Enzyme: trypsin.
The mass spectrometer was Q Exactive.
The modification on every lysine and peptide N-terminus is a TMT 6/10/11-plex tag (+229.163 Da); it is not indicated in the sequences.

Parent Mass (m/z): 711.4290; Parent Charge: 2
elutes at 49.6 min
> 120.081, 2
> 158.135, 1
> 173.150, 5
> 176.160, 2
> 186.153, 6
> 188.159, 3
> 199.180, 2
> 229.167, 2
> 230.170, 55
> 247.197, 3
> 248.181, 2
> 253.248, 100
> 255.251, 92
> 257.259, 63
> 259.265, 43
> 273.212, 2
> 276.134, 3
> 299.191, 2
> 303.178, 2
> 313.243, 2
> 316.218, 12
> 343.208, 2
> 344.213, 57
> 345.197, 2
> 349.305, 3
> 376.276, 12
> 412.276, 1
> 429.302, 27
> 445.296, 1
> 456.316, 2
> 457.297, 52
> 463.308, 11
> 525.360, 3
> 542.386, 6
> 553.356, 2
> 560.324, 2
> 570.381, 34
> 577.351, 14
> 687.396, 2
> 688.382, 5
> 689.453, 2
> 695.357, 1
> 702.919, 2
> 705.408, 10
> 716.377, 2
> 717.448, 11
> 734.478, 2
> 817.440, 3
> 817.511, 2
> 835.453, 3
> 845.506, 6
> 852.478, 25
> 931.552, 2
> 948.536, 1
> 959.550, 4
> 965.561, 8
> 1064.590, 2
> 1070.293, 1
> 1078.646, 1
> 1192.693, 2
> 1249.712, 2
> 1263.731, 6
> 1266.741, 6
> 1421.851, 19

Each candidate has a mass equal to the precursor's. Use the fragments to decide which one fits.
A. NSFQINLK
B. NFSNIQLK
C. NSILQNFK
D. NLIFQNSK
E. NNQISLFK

D - NLIFQNSK. Match counts for b and y ions: 3 for A, 3 for B, 3 for C, 13 for D and 3 for E.

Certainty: secure, 99%
Annotation: 120.08 is Imm-F | 230.17 is cleaved tag | 276.13 is int(FQ) | 316.22 is a1 | 344.21 is b1 | 376.28 is y1 | 429.30 is a2 | 445.30 is y2-18 | 457.30 is b2 | 463.31 is y2 | 542.39 is a3 | 553.36 is b3-17 | 560.32 is y3-17 | 570.38 is b3 | 577.35 is y3 | 687.40 is y4-18 | 688.38 is y4-17 | 689.45 is a4 | 702.92 is parent-17^2+ | 705.41 is y4 | 717.45 is b4 | 817.51 is a5 | 835.45 is y5-17 | 845.51 is b5 | 852.48 is y5 | 931.55 is a6 | 948.54 is y6-17 | 959.55 is b6 | 965.56 is y6 | 1078.65 is y7 | 1421.85 is parent